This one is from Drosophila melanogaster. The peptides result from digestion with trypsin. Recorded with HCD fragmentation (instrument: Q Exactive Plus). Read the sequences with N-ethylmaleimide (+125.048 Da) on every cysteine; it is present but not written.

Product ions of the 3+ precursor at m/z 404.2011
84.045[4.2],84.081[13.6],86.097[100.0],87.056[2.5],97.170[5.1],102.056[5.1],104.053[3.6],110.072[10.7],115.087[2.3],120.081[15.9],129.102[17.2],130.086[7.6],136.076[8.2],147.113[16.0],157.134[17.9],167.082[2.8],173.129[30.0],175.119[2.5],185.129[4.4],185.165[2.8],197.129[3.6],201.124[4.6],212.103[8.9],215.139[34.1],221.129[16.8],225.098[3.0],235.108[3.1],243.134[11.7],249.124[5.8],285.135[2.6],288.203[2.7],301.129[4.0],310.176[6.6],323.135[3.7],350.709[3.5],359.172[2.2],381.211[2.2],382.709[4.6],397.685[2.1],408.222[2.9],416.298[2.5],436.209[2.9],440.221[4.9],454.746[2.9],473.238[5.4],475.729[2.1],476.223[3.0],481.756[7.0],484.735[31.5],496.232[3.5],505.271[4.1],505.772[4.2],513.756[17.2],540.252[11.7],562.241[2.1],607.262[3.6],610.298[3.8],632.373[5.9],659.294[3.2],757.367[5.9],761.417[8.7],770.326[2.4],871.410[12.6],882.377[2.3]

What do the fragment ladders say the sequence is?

Precursor neutral mass is 1209.581 Da (m/z 404.2011, charge state 3+).

y-ion series, C-terminus onward, starting at 19.018 (water plus a proton):
y1 147.113: +128.095 = K
y2 310.176: +163.063 = Y
y3 473.238: +163.062 = Y
y4 610.298: +137.060 = H
y5 757.367: +147.069 = F
y6 871.410: +114.043 = N
Spacing between the final y ion and MH+: 339.18 = unidentified residues

Together the steps give <gap 339.18>NFHYYK, with each open stretch written as its mass.

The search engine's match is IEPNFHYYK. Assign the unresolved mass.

- IEP: calculated 339.179, observed 339.18
The peptide's calculated mass is 1209.582 Da.

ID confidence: 99%
Matched peaks:
147.113: y1
310.176: y2
473.238: y3
610.298: y4
757.367: y5
871.410: y6
436.209: y6++
484.735: y7++
243.134: b2
129.102: y1-H2O
130.086: y1-NH3
476.223: y7-NH3++
540.252: y8-H2O++
215.139: a2
212.103: int(PN)
285.135: int(FH)
301.129: int(HY)
359.172: int(PNF)
496.232: int(PNFH)
562.241: int(NFHY)
659.294: int(PNFHY)
84.045: E-H2O immonium
84.081: K-NH3 immonium
86.097: L/I immonium
87.056: N immonium
102.056: E immonium
110.072: H immonium
120.081: F immonium
136.076: Y immonium